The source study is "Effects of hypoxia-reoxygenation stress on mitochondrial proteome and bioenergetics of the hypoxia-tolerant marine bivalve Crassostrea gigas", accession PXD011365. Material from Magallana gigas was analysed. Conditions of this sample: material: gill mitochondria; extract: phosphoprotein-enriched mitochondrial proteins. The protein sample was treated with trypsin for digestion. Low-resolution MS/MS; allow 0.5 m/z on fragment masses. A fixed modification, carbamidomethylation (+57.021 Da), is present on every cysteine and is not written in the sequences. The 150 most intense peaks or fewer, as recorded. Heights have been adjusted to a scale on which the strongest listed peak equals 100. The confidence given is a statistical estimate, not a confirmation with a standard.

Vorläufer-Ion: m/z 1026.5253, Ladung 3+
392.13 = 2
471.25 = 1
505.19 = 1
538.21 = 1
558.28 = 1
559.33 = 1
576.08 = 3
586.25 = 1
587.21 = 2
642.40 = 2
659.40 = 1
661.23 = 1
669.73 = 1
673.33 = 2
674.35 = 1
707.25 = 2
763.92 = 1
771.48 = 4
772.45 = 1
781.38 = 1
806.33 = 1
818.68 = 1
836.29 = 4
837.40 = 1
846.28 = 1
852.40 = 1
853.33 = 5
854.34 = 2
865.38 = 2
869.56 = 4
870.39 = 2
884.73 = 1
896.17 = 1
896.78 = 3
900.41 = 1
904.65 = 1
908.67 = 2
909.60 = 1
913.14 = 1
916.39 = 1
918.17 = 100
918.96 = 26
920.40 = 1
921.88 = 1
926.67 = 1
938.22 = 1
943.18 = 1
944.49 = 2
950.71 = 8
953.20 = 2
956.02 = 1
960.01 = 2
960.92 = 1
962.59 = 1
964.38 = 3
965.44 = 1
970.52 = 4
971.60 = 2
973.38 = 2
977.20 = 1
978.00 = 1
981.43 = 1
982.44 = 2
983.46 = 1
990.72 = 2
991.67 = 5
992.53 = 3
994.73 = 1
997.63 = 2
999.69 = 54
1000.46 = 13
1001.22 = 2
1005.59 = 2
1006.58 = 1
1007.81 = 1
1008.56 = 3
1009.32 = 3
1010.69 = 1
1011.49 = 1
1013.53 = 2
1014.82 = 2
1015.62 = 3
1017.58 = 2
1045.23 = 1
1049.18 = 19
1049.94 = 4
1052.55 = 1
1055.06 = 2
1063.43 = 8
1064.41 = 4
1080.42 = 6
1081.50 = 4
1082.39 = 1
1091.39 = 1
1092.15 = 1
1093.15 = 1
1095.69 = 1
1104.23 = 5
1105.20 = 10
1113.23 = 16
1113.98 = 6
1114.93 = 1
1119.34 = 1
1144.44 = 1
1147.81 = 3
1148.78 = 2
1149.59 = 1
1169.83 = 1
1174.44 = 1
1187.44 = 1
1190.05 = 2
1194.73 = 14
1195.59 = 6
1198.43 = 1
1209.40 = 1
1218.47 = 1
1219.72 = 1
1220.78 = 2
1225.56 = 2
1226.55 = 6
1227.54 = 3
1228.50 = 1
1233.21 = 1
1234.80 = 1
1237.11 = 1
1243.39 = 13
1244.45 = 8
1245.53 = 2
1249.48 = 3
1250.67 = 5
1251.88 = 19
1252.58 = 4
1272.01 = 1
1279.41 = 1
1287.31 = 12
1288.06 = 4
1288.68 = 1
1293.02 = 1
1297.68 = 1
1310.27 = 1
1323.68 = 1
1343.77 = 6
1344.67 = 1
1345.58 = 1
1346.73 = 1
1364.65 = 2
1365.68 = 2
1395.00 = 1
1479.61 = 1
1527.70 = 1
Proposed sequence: DLYLANYQVYPPVEDQAKPLTNLQER (99%)
Modified residues: none
Elemental formula: C139H213N35O44
Precursor mass error: +1.1 ppm
Bonds covered: 11 of 25
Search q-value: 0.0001
Fragment assignments: y8 at 970.52; y13²⁺ at 771.48; y15²⁺ +PV at 869.56; y16²⁺ +P at 918.17; y17²⁺ +Y at 999.69; y18²⁺ +V at 1049.18; y19²⁺ +Q at 1113.23; y20²⁺ +Y at 1194.73; y21²⁺ +N at 1251.88; y22²⁺ +A at 1287.31; y23²⁺ +L at 1343.77; b3 +DLY at 392.13; b5 +LA at 576.08; b7 +NY at 853.33; b9 +QV at 1080.42; b10 +Y at 1243.39; b7-NH3 at 836.29; b8-NH3 at 964.38; b9-NH3 at 1063.43; b10-NH3 at 1226.55; b7-NH3 13C at 837.40; b7 13C at 854.34; b8-NH3 13C at 965.44; y8 13C at 971.60; b9-NH3 13C at 1064.41; b10-NH3 13C at 1227.54; b10 13C at 1244.45